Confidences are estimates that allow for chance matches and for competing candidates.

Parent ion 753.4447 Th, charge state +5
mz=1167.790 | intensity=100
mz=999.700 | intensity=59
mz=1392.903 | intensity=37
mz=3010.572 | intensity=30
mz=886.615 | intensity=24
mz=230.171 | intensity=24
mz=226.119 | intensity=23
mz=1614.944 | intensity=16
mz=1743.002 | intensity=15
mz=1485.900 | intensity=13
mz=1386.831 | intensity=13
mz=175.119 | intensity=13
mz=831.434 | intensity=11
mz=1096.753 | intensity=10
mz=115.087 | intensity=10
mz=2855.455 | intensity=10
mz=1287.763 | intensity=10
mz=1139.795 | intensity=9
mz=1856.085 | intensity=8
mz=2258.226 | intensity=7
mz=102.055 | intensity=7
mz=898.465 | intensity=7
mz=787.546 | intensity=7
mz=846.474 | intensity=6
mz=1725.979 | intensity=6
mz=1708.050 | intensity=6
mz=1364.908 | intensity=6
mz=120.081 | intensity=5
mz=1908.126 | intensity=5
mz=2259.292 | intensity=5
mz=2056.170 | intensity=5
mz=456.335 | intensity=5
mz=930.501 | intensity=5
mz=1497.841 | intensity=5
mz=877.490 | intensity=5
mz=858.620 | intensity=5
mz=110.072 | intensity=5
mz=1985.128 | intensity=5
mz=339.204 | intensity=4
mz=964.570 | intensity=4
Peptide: [TMT6plex]-SK[TMT6plex]LVLPAPQISDAELQEVVK[TMT6plex]VGQASEIAR - 0.98
Chemical formula: C159[13C]12H291N40[15N]3O50; Calculated mass: 3762.1864 Da; Mass error: +0.2 ppm; Matched intensity: 82%; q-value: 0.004; Protein match: Cell division cycle 5-like protein (CDC5L, Q99459); Order not shown by the fragments: S1-L3, P8-Q9, S11-D12, G22-A28
Interpreted peaks:
y1: 175.12
y8: 831.43
y9: 930.50
y10: 1287.76
y11: 1386.83
y12: 1485.90
y13: 1614.94
y14: 1743.00
y15: 1856.09
y16: 1985.13
y17: 2056.17
y19: 2258.23
b3: 787.55
b4: 886.62
b5: 999.70
b6: 1096.75
b7: 1167.79
b9: 1392.90
b12: 1708.05
b14: 1908.13
y14-NH3: 1725.98
a4: 858.62
a7: 1139.80
a9: 1364.91
int PQ: 226.12
int PQI: 339.20
immonium E: 102.06
intact tag: 230.17

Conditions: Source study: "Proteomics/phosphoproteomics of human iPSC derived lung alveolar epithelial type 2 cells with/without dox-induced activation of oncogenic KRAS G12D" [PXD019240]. Sampled organism(s): Homo sapiens. Recorded for this sample: strain: iPSC line with NKX2-1 GFP and SFTPC tdTomato reporters; material: iPSC-derived alveolar epithelial type 2 cells; genotype: doxycycline-inducible KRAS G12D in AAVS1; extract: whole proteome; tmt mix: doxycycline vs vehicle. Proteins were digested with trypsin. Measurements were performed with Q Exactive HF-X as the instrument. Fragments with a clear isotope pattern were recalculated as singly charged ions.